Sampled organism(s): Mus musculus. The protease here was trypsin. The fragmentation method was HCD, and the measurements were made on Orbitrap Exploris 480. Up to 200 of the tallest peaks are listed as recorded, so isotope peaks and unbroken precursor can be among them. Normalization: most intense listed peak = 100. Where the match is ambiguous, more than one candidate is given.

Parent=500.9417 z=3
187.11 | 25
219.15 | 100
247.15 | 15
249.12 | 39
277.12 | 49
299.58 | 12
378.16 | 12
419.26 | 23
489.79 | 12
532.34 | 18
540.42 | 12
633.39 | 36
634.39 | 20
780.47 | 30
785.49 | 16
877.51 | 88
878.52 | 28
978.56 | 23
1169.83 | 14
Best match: FVFETPFTLSGKK
Conf.: 99%
Mods: none
Elemental formula: C73H109N15O19
Monoisotopic mass: 1499.8024 Da
Precursor mass error: +0.6 ppm
Bond coverage: 7 of 12
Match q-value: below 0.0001
Precursor neutral mass: 1499.803 Da
Matched peaks: 419.26 y4, 532.34 y5, 633.39 y6, 780.47 y7, 877.51 y8, 978.56 y9, 489.79 y9²⁺, 247.15 b2, 219.15 a2, 249.12 internal-FT, 277.12 internal-FE, 378.16 internal-FET, 878.52 y8 M+1